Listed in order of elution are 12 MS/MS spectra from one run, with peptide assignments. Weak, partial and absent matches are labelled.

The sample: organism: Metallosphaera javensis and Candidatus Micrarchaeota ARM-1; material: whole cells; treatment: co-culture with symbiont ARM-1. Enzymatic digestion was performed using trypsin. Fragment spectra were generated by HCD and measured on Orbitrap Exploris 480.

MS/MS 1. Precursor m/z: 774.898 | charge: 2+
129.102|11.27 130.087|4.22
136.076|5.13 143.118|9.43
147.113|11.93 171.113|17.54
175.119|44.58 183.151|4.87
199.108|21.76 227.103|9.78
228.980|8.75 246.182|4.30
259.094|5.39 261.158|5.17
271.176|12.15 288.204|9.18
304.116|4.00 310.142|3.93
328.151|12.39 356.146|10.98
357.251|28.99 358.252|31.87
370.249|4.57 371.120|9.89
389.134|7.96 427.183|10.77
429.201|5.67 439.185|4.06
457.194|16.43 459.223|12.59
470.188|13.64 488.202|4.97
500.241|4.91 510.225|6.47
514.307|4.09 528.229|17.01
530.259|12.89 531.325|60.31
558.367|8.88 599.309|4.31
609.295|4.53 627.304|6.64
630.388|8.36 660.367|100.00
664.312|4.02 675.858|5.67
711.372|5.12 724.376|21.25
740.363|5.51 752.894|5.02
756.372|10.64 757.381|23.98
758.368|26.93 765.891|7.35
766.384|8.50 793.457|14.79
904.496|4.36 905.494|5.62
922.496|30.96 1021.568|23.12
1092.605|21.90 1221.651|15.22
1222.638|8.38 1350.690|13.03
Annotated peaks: y1 = 147.113, y2 = 261.158, y4 = 531.325, y5 = 630.388, y6 = 793.457, y7 = 922.496, y8 = 1021.568, y9 = 1092.605, y10 = 1221.651, y11 = 1350.690, y12++ = 724.376, b2 = 199.108, b3 = 328.151, b4 = 457.194, b5 = 528.229, b6 = 627.304, y1-H2O = 129.102, y1-NH3 = 130.087, y7-H2O = 904.496, b3-H2O = 310.142, b4-H2O = 439.185, a2 = 171.113, a4 = 429.201, precursor-H2O++ = 765.891, precursor-NH3++ = 766.384, internal-PE = 227.103, internal-EE = 259.094, internal-K(+14.02)Q = 271.176, internal-PEE = 356.146, internal-PEEA = 427.183, Imm-Y = 136.076
ID: TPEEAVEYVK(+14.02)QNK (85%) / another sequence or form (15%)
Elemental formula: C68H109N17O24
Explained intensity: 49%

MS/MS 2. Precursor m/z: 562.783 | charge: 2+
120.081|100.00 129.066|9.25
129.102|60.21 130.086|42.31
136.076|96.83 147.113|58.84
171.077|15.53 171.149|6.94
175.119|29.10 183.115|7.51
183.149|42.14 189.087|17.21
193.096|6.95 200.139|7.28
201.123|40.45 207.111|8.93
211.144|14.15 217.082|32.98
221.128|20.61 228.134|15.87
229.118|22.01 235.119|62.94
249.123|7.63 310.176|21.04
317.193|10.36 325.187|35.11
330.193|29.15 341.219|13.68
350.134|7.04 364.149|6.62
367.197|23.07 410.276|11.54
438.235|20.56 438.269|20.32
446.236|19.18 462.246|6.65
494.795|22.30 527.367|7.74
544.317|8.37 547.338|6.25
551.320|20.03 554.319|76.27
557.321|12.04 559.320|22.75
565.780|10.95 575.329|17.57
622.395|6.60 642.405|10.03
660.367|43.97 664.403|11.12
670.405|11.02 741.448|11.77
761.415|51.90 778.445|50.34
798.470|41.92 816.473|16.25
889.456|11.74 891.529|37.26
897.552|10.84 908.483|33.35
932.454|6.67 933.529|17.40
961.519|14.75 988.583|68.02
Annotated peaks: nothing assigned
ID: none found

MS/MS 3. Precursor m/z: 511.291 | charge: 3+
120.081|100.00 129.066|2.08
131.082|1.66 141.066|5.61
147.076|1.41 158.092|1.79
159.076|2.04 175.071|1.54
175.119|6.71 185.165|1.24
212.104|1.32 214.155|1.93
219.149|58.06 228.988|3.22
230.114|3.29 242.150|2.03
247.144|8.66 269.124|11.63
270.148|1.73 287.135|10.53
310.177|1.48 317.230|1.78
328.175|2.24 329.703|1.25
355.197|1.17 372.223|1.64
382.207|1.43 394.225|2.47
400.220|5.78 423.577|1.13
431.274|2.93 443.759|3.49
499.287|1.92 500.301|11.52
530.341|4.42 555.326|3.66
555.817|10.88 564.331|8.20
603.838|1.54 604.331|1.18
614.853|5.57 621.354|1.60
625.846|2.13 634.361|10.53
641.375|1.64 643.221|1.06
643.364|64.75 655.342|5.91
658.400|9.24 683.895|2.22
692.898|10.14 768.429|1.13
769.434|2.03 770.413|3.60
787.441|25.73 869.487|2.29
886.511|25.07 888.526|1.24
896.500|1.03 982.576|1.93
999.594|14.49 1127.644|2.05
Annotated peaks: y1 = 175.119, y2 = 317.230, y3 = 431.274, y4 = 530.341, y5 = 658.400, y5++ = 329.703, y6 = 787.441, y6++ = 394.225, y7 = 886.511, y7++ = 443.759, y8 = 999.594, y8++ = 500.301, y9 = 1127.644, y9++ = 564.331, y10++ = 614.853, y11++ = 643.364, y12++ = 692.898, b2 = 247.144, y1-NH3 = 158.092, y5-NH3 = 641.375, y6-H2O = 769.434, y6-NH3 = 770.413, y7-NH3 = 869.487, y8-NH3 = 982.576, y9-H2O++ = 555.326, y9-NH3++ = 555.817, y11-H2O++ = 634.361, y12-H2O++ = 683.895, a2 = 219.149, internal-GT-CO = 131.082, internal-GT-H2O = 141.066, internal-GT = 159.076, internal-TQ-H2O = 212.104, internal-QL-CO = 214.155, internal-TQ = 230.114, internal-QL = 242.150, internal-GTQ-H2O = 269.124, internal-GTQ = 287.135, internal-GTQL = 400.220, Imm-F = 120.081
ID: FVGTQLVEQVNK(+14.02)R (90%)
Elemental formula: C68H114N20O20
Explained intensity: 92%

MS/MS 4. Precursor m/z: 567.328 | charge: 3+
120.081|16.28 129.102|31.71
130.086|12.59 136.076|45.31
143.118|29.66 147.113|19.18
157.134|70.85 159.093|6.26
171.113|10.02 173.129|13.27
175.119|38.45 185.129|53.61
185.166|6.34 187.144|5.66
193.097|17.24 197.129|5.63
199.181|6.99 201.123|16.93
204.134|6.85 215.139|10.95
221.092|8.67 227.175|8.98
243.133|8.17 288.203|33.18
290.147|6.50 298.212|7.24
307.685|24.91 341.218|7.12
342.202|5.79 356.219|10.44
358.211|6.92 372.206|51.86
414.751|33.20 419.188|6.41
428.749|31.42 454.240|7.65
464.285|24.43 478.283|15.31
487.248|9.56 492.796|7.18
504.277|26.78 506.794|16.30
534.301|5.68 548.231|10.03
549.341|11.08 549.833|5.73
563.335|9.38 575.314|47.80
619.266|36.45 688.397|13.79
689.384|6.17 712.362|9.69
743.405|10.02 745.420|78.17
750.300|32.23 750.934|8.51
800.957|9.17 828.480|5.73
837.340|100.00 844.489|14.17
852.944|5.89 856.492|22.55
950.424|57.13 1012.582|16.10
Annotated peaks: y1 = 175.119, y2 = 288.203, y4 = 504.277, y5 = 575.314, y6 = 688.397, y7 = 745.420, y8 = 844.489, y14++ = 800.957, y14+++ = 534.301, b2 = 201.123, b5++ = 307.685, b6 = 743.405, b6++ = 372.206, b7 = 856.492, b7++ = 428.749, b8++ = 478.283, b9 = 1012.582, b9++ = 506.794, b10++ = 563.335, y4-NH3 = 487.248, a2 = 173.129, internal-VGLA = 341.218, internal-ELV = 342.202
ID: VTK(+14.02)RDELVGLASEIR (45%) / VTKRD(+14.02)ELVGLASEIR (30%) / VTKR(+14.02)DELVGLASEIR (10%) / another sequence or form (15%)
Positional isomers that this scan does not fully resolve.

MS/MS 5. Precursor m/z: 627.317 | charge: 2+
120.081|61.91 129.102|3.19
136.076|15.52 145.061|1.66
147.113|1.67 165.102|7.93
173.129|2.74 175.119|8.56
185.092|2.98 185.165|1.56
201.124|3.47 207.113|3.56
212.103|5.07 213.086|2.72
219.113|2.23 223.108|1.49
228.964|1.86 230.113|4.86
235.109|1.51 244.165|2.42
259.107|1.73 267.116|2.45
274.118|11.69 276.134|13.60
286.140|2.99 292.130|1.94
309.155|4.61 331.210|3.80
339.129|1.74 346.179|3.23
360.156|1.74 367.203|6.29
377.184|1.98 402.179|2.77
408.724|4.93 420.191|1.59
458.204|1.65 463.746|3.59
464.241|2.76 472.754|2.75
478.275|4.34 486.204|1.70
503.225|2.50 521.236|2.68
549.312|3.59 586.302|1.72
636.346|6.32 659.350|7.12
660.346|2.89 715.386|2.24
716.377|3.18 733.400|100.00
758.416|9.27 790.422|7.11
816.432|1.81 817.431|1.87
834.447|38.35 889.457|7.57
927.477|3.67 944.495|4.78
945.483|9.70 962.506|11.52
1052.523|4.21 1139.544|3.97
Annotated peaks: y1 = 175.119, y5 = 659.350, y6 = 758.416, y7 = 889.457, y8 = 1052.523, y9 = 1139.544, b2 = 201.124, b3-H2O = 346.179, a2 = 173.129, Imm-Y = 136.076
ID: LSYMVNELQR with an M+1 precursor (75%) / another sequence or form (25%)

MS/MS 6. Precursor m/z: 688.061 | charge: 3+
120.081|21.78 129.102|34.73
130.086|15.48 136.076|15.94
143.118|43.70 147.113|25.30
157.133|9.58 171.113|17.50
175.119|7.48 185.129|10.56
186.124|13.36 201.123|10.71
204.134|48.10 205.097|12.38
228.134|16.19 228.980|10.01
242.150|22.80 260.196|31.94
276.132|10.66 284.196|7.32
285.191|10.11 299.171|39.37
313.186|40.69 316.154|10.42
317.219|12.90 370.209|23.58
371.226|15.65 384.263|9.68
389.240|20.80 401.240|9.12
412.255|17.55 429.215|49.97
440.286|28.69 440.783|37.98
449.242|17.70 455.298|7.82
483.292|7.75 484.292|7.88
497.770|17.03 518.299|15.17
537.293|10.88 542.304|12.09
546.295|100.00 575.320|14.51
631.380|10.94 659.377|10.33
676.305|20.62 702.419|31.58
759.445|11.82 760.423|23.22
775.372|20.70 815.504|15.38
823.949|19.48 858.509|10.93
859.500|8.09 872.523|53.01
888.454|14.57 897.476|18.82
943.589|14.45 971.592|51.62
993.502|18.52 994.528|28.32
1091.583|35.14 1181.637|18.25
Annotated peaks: y1 = 147.113, y2 = 204.134, y3 = 317.219, y7 = 659.377, y8 = 760.423, y9 = 897.476, y9++ = 449.242, y10 = 994.528, y10++ = 497.770, y11 = 1091.583, y11++ = 546.295, b4 = 518.299, b5 = 631.380, b6 = 702.419, b7 = 815.504, b8 = 872.523, b9 = 971.592, b16++ = 823.949, y1-H2O = 129.102, y1-NH3 = 130.086, y2-H2O = 186.124, y11-H2O++ = 537.293, internal-IG-CO = 143.118, internal-LA-CO = 157.133, internal-IG = 171.113, internal-LA = 185.129, internal-AIG = 242.150, Imm-F = 120.081
ID: IK(+14.02)FDLAIGVPPHTGADVIGK (55%) / IKFD(+14.02)LAIGVPPHTGADVIGK (35%) / another sequence or form (10%)
Positional isomers that this scan does not fully resolve.

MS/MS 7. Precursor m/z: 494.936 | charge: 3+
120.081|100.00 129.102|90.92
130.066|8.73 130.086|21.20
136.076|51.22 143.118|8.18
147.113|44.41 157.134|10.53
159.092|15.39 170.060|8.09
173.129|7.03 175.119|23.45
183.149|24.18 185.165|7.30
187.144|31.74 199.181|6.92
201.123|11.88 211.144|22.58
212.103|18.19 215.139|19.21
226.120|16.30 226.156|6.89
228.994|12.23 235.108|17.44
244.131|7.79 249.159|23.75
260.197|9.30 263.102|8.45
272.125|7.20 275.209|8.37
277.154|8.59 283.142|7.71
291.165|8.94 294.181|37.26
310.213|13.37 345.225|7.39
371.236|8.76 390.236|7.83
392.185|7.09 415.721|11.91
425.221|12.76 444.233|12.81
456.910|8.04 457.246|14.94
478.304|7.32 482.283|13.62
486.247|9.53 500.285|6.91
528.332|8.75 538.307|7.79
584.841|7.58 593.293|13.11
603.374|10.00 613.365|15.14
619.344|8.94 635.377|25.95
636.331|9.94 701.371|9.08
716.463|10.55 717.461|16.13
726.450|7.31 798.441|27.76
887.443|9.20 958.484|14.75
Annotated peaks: y1 = 147.113, y2 = 294.181, y3 = 425.221, y4 = 538.307, y5 = 701.371, y6 = 887.443, y6++ = 444.233, y7 = 958.484, y10++ = 636.331, y11+++ = 456.910, b2 = 211.144, y1-H2O = 129.102, y1-NH3 = 130.086, y2-NH3 = 277.154, a2 = 183.149, internal-PNA = 283.142, Imm-F = 120.081, Imm-Y = 136.076, Imm-W = 159.092, y11+++ isotope = 457.246
ID: LPNAKAWYLMFK with an M+1 precursor (90%)
Elemental formula: C73H108N16O15S
Explained intensity: 50%

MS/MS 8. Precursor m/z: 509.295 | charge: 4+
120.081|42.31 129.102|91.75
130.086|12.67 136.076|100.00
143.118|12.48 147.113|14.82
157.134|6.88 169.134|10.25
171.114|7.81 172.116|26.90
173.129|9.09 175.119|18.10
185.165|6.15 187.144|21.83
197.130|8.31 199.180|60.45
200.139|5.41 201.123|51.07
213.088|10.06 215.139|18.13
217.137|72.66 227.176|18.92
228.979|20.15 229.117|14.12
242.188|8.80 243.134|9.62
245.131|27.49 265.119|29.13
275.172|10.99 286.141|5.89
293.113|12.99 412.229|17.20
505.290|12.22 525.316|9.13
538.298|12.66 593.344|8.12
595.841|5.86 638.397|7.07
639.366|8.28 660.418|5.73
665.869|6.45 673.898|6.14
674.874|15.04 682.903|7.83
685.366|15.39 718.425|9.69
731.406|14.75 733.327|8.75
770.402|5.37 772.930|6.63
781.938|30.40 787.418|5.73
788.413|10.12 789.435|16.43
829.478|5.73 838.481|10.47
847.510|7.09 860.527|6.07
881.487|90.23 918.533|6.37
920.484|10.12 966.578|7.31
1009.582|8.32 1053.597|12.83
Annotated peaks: y1 = 147.113, y3 = 275.172, y4 = 412.229, y5 = 525.316, y6 = 638.397, y9 = 966.578, y10 = 1053.597, y11++ = 595.841, y13++ = 674.874, y14++ = 731.406, y15++ = 781.938, y16++ = 838.481, b2 = 245.131, y1-H2O = 129.102, y1-NH3 = 130.086, y2-H2O = 200.139, y2-NH3 = 201.123, y13-H2O++ = 665.869, y15-H2O++ = 772.930, y16-H2O++ = 829.478, a2 = 217.137
ID: MLLLTLASHSSLQILHGAK with an M+1 precursor (99%)
Elemental formula: C91H157N25O25S
Explained intensity: 37%

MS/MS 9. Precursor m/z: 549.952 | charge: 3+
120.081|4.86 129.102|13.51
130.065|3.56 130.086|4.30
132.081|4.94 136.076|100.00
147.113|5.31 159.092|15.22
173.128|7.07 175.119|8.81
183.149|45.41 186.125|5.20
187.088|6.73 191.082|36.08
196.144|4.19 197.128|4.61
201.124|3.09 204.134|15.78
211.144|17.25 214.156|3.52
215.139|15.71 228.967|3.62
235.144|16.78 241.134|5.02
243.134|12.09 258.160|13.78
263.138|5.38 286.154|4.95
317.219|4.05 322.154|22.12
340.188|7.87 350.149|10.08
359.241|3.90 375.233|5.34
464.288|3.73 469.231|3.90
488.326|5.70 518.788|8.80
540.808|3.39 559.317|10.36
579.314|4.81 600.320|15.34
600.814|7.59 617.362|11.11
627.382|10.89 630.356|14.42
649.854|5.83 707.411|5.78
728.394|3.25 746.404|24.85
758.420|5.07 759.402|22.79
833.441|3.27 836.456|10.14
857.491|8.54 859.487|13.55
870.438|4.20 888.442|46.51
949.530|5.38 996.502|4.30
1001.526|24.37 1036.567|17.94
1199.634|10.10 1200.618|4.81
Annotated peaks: nothing assigned
ID: no confident match

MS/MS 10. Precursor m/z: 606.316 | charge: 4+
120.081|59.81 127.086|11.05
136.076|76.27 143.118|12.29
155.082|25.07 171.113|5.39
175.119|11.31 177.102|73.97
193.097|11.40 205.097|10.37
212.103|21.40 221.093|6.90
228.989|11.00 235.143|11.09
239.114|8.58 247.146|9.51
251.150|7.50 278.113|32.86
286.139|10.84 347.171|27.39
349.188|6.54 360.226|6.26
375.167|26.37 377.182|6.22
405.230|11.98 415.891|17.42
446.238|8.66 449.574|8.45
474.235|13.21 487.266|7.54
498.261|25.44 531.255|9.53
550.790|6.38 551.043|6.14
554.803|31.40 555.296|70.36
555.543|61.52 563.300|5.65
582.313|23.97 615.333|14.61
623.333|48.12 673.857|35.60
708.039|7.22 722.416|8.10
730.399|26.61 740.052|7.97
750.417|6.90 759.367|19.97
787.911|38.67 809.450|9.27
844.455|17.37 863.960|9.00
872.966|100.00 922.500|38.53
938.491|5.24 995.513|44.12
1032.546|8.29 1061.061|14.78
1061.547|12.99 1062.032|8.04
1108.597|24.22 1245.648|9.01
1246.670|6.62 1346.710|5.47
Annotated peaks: y1 = 175.119, y5 = 722.416, y6 = 809.450, y6++ = 405.230, y7 = 938.491, y8 = 995.513, y8++ = 498.261, y9 = 1108.597, y9++ = 554.803, y10 = 1245.648, y10++ = 623.333, y10+++ = 415.891, y11 = 1346.710, y11++ = 673.857, y11+++ = 449.574, y12++ = 730.399, y12+++ = 487.266, y13++ = 787.911, y14++ = 844.455, y14+++ = 563.300, y15++ = 872.966, y15+++ = 582.313, y16++ = 922.500, y16+++ = 615.333, y18++ = 1032.546, y19++ = 1061.061, y20+++ = 740.052, y20++++ = 555.296, b2 = 205.097, y15-H2O++ = 863.960, a2 = 177.102, internal-PG-CO = 127.086, internal-GL-CO = 143.118, internal-PG = 155.082, internal-GL = 171.113, internal-GY-CO = 193.097, internal-PGG = 212.103, internal-GY = 221.093, internal-TH = 239.114, internal-HL = 251.150, internal-GGY = 278.113, internal-GLD = 286.139, internal-PGGY = 375.167, internal-GGYV = 377.182, internal-PGGYV = 474.235, internal-PGGYVG = 531.255, Imm-F = 120.081, Imm-Y = 136.076, y20++++ isotope = 555.543
ID: GFPGGYVGLDLTHLGESYIK(+14.02)ER (65%) / GFPGGYVGLDLTHLGESYIKE(+14.02)R (20%) / another sequence or form (15%)
Positional isomers that this scan does not fully resolve.

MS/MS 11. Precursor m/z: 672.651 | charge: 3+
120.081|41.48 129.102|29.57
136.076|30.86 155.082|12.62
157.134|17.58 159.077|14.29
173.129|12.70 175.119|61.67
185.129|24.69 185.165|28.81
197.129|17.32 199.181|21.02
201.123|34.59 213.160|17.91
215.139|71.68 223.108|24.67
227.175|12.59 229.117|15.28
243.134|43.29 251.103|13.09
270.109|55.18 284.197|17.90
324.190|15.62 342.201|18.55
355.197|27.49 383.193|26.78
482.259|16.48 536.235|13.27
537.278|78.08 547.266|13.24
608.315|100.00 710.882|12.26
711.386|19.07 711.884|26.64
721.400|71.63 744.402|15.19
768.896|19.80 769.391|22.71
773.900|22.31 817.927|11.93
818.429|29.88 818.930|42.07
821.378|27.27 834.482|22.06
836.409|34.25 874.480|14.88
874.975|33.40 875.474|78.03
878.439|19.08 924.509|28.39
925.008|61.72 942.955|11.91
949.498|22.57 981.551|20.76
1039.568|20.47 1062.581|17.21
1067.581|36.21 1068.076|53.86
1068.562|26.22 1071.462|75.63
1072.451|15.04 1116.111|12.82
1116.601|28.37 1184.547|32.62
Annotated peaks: y1 = 175.119, y5 = 547.266, y15++ = 878.439, y16++ = 942.955, Imm-F = 120.081
ID: MEDFMNAFK(+14.02)EIVPSGMR (15%) / MED(+14.02)FMNAFKEIVPSGMR (10%) / MEDFMNAFKE(+14.02)IVPSGMR (5%) / another sequence or form (70%)
Positional isomers that this scan does not fully resolve.

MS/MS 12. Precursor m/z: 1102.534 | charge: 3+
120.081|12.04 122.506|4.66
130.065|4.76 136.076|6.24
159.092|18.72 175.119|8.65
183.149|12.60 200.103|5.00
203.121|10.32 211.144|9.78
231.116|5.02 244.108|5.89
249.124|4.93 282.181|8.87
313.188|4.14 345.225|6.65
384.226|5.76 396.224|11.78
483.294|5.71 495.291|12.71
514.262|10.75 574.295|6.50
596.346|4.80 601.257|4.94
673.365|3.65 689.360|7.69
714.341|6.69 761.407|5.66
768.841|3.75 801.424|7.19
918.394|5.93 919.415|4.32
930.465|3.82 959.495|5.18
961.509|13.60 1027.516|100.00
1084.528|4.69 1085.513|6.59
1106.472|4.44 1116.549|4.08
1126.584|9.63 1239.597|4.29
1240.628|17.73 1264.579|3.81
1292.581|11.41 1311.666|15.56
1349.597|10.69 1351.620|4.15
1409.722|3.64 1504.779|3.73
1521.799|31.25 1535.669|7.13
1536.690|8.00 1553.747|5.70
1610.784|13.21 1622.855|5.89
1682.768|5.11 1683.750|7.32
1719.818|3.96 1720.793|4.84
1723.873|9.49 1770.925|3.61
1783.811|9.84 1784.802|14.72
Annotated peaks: y1 = 175.119, y3 = 345.225, y5 = 574.295, y6 = 673.365, y7 = 801.424, y8 = 930.465, y9 = 1027.516, y9++ = 514.262, y10 = 1126.584, y11 = 1240.628, y12 = 1311.666, y14 = 1521.799, y14++ = 761.407, y15 = 1622.855, b5 = 601.257, b6 = 714.341, b8 = 918.394, b10 = 1106.472, b12 = 1292.581, b13 = 1349.597, b14 = 1535.669, b15 = 1682.768, b16 = 1783.811, y14-NH3 = 1504.779, a12 = 1264.579, internal-PI-CO = 183.149, internal-PI = 211.144, internal-GW = 244.108, internal-FT = 249.124, internal-PIA = 282.181, internal-PIAN = 396.224, internal-PIANV = 495.291, Imm-F = 120.081, Imm-W = 159.092, b16 isotope = 1784.802
ID: DRAEELGM(+15.99)STSVGWFTPIANVPEQVNDAVR with an M+1 precursor (99%)
Elemental formula: C142H222N40O49S
Explained intensity: 71%